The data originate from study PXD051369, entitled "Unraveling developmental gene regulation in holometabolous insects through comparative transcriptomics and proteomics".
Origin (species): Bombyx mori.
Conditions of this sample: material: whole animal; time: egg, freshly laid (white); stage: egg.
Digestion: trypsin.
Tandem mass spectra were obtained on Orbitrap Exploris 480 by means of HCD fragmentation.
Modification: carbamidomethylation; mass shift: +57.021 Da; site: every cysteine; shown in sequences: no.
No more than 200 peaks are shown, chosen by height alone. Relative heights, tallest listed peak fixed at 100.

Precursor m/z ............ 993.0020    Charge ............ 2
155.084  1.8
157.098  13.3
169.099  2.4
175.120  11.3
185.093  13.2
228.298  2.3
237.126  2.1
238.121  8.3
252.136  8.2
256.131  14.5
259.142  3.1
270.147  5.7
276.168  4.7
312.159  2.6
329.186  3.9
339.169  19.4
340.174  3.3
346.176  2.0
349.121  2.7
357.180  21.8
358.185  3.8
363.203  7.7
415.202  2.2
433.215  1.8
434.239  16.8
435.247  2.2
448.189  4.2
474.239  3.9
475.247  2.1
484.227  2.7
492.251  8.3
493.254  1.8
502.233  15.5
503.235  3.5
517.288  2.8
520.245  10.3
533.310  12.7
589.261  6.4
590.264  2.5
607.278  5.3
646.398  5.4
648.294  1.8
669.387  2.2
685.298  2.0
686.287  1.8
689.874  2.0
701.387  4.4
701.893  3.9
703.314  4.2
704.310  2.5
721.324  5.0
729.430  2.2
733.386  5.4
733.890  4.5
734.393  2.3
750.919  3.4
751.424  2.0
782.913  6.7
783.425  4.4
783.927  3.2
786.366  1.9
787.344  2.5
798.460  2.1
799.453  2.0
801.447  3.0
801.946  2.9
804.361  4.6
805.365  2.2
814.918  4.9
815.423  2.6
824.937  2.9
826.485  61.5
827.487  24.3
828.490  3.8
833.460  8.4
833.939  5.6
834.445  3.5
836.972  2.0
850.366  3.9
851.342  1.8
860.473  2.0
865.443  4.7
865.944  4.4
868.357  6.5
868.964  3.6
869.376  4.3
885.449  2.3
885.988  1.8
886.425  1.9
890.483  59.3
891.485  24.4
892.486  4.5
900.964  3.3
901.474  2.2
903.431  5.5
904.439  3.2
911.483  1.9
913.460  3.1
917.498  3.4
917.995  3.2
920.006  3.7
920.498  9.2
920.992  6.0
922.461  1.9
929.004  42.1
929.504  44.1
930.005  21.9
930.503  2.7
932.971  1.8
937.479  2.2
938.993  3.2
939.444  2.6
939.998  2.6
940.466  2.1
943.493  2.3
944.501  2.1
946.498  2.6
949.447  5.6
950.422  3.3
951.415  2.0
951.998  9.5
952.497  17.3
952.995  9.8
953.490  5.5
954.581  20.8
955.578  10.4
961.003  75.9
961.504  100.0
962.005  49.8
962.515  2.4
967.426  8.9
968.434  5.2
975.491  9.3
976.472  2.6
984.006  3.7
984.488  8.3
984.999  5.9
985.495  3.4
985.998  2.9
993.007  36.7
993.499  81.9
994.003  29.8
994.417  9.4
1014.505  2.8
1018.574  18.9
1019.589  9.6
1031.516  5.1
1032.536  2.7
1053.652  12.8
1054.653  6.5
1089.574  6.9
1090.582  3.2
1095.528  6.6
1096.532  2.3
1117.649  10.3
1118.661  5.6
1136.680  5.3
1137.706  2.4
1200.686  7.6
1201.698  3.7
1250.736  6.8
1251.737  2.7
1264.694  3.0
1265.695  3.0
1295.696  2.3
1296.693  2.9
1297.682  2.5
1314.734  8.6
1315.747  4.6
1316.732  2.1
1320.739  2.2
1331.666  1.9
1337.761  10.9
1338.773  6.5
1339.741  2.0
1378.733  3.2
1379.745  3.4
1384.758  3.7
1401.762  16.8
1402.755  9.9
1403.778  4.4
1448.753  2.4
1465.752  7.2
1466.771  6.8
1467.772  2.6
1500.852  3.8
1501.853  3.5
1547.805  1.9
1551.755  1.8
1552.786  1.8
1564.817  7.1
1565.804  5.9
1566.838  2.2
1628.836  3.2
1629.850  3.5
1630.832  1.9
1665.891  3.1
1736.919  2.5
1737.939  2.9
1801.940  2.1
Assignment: SPATYSNM(+15.99)VKPM(+15.99)IVASTR (prob. 99%)
Formula: C84H141N23O28S2 | Mass error: +6.9 ppm | Cleavages seen: 15 of 17 | Observed mass: 1983.989 Da | Residues the ladder does not order: S1-P2, P11-M12
Interpreted peaks: a2 at 157.098, y1 at 175.120, b2 at 185.093, b3-H2O at 238.121, PAT-H2O internal at 252.136, b3 at 256.131, y2-NH3 at 259.142, PAT internal at 270.147, y2 at 276.168, a4 at 329.186, b4-H2O at 339.169, b4-H2O iso1 at 340.174, y3-NH3 at 346.176, SNM(+15.99) internal at 349.121, b4 at 357.180, PM(+15.99)I internal at 358.185, y3 at 363.203, PATY internal at 433.215, y4 at 434.239, SNM(+15.99)V internal at 448.189, a5 at 492.251, a5 iso1 at 493.254, b5-H2O at 502.233, b5-H2O iso1 at 503.235, b5 at 520.245, y5 at 533.310, b6-H2O at 589.261, b6-H2O iso1 at 590.264, b6 at 607.278, y6 at 646.398, y12²⁺ at 689.874, y13-CH4SO²⁺ at 701.387, y13-CH4SO²⁺ iso1 at 701.893, b7-H2O at 703.314, b7 at 721.324, y7-CH4SO at 729.430, y13²⁺ at 733.386, y13²⁺ iso1 at 733.890, y13²⁺ iso2 at 734.393, y14-CH4SO²⁺ at 782.913, b8-CH4SO at 804.361, b8-CH4SO iso1 at 805.365, y14²⁺ at 814.918, y14²⁺ iso1 at 815.423, y8-CH4SO at 826.485, y8-CH4SO iso1 at 827.487, y8-CH4SO iso2 at 828.490, y15²⁺ at 865.443, y15²⁺ iso1 at 865.944, b8 at 868.357, y16-CH4SO²⁺ at 868.964, y8 at 890.483, y8 iso1 at 891.485, y8 iso2 at 892.486, y16²⁺ at 900.964, y16²⁺ iso1 at 901.474, b9-CH4SO at 903.431, b9-CH4SO iso1 at 904.439, y9-CH4SO at 954.581, y9-CH4SO iso1 at 955.578, precursor-CH4SO²⁺ at 961.003, precursor-CH4SO²⁺ iso1 at 961.504, precursor-CH4SO²⁺ iso2 at 962.005, precursor-CH4SO²⁺ iso3 at 962.515, b9 at 967.426, b9 iso1 at 968.434, precursor-H2O²⁺ at 984.006, precursor-NH3²⁺ at 984.488, precursor²⁺ at 993.007, y9 at 1018.574, y10-CH4SO at 1053.652, y10-CH4SO iso1 at 1054.653, b10 at 1095.528, b10 iso1 at 1096.532, y10 at 1117.649, y10 iso1 at 1118.661, y11-CH4SO at 1200.686, y11-CH4SO iso1 at 1201.698, y11 at 1264.694, y11 iso1 at 1265.695, y12-CH4SO at 1314.734, y12-CH4SO iso1 at 1315.747, y12 at 1378.733, y12 iso1 at 1379.745, y13-CH4SO at 1401.762, y13-CH4SO iso1 at 1402.755, y13-NH3 at 1448.753, y13 at 1465.752, b14 at 1551.755, y14 at 1628.836, y14 iso1 at 1629.850, y16-CH4SO at 1736.919